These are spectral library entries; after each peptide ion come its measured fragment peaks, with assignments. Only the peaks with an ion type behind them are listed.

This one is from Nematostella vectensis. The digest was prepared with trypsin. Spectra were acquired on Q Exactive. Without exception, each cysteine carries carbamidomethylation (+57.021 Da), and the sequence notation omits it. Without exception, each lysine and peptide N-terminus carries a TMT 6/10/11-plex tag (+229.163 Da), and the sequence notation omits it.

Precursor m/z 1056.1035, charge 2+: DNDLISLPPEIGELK
230.169 : 21 intact tag;
324.154 : 4 internal PPE;
345.196 : 8 b1+;
376.274 : 21 y1+;
437.238 : 3 internal LPPE;
459.238 : 4 b2+;
489.358 : 14 y2+;
574.265 : 52 b3+;
618.400 : 4 y3+;
623.301 : 5 internal PPEIGE;
659.354 : 3 a4+;
675.421 : 16 y4+;
687.348 : 31 b4+;
772.437 : 6 a5+;
788.506 : 10 y5+;
800.432 : 28 b5+;
859.468 : 3 a6+;
869.453 : 24 b6-H2O+;
887.463 : 39 b6+;
899.536 : 2 y6-H2O+;
917.547 : 5 y6+;
972.553 : 8 a7+;
982.537 : 21 b7-H2O+;
1000.548 : 23 b7+;
1014.599 : 14 y7+;
1093.642 : 4 y8-H2O+;
1097.598 : 2 b8+;
1111.652 : 100 y8+;
1224.736 : 6 y9+;
1311.768 : 13 y10+;
1424.852 : 4 y11+;
1537.936 : 3 y12+
Confidence in the match: 99%

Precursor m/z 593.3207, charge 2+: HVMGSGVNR
110.071 : 12 H immonium;
112.087 : 12 R-NH3 immonium;
157.108 : 4 y1-H2O+;
158.092 : 10 y1-NH3+;
175.118 : 39 y1+;
230.169 : 100 intact tag;
272.134 : 5 y2-NH3+;
327.681 : 3 b4++;
339.232 : 8 a1+;
362.191 : 4 b5-H2O++;
367.227 : 25 b1+;
399.708 : 5 b6++;
466.296 : 14 b2+;
597.333 : 5 b3+;
654.353 : 4 b4+;
720.339 : 16 y7+;
798.405 : 9 b6+;
819.409 : 23 y8+;
897.469 : 5 b7+
Confidence in the match: 99%